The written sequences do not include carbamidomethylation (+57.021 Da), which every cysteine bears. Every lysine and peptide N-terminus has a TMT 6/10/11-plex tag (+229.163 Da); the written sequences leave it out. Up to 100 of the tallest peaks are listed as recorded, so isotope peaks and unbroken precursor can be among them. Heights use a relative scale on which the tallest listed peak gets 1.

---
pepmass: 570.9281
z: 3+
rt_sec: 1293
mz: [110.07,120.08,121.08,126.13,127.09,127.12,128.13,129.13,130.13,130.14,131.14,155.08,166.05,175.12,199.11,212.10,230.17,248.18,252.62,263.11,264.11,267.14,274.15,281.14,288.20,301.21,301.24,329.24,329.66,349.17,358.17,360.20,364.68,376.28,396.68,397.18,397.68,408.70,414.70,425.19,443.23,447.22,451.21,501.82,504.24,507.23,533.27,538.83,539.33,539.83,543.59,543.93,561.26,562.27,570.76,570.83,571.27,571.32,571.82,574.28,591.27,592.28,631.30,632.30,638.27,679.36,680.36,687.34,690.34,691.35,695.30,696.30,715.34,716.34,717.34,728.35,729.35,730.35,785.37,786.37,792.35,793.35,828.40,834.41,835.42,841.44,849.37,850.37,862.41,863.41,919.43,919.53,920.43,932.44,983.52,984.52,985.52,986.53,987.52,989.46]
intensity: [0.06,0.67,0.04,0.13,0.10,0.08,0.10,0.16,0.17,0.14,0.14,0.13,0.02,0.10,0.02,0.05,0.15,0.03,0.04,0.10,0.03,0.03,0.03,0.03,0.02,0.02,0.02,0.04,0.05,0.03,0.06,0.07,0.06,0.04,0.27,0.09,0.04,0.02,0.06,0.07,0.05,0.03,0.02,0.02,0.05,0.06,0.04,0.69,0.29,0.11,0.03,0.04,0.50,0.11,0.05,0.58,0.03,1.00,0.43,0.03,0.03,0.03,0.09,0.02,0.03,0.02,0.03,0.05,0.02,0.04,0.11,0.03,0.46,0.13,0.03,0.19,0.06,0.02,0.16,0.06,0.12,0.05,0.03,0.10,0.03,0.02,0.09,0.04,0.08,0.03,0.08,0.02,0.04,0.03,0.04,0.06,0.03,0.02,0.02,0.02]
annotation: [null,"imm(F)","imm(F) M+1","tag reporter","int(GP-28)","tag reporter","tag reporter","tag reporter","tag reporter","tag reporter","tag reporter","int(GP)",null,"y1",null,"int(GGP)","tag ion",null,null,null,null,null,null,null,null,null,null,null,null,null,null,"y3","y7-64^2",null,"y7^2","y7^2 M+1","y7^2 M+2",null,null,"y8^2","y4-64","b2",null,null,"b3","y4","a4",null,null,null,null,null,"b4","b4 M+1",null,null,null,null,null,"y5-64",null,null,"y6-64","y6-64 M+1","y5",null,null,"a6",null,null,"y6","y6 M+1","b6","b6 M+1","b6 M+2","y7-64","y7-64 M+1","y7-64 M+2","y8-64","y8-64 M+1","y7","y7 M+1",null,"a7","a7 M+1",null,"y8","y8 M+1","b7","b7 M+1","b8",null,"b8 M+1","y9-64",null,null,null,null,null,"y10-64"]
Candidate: GCGGPGFGPGMM(ox)GQR (prob. 98%)
Mods: oxidation on M12; Theoretical neutral mass: 1709.7639 Da; Precursor error: -0.8 ppm

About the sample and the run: The material is from Oceanidesulfovibrio marinus. Recorded for this sample: run type: fraction series; strain: CS1; material: cells. Protease used: trypsin. Instrument used: Q Exactive Plus. Fragmentation used: HCD.